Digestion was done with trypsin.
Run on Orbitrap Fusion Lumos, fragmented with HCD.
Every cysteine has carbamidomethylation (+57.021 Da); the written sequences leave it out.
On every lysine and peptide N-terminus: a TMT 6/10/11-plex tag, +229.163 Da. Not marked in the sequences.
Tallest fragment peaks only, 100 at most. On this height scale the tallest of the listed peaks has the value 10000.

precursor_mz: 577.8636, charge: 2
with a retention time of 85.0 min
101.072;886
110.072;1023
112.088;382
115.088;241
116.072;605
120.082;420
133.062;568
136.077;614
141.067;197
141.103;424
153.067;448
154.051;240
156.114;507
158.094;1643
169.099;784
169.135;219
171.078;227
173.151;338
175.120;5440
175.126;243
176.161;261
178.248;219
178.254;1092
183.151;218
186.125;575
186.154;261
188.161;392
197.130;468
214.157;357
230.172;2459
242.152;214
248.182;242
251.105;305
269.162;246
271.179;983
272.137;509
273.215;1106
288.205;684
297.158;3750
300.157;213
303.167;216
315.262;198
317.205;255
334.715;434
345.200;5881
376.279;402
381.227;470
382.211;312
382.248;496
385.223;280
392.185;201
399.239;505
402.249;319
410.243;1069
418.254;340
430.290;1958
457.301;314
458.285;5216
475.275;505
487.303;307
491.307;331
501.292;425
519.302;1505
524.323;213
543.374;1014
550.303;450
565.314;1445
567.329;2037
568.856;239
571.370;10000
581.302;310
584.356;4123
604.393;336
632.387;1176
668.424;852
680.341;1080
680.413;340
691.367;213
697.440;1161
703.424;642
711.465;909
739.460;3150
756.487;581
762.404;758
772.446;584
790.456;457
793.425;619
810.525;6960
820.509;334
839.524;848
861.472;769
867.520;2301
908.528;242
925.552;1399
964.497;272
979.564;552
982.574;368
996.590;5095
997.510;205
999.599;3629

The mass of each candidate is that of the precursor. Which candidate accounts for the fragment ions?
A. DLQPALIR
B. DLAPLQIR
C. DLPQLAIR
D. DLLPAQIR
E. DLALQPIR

D, peptide DLLPAQIR.

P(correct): 99%
Annotated peaks: 101.07 is imm(Q), 112.09 is imm(R-NH3), 141.10 is int PA-CO, 158.09 is y1-NH3, 169.10 is int PA, 175.12 is y1, 214.16 is int QI-CO, 230.17 is whole tag, 242.15 is int QI, 271.18 is y2-NH3, 288.21 is y2, 297.16 is int PAQ, 317.21 is a1, 345.20 is b1, 399.24 is y3-NH3, 410.24 is int LPAQ, 430.29 is a2, 458.29 is b2, 487.30 is y4, 543.37 is a3, 567.33 is y5-NH3, 568.86 is prec-H2O(2+), 571.37 is b3, 584.36 is y5, 668.42 is b4, 680.41 is y6-NH3, 697.44 is y6, 711.47 is a5, 739.46 is b5, 810.53 is y7, 839.52 is a6, 867.52 is b6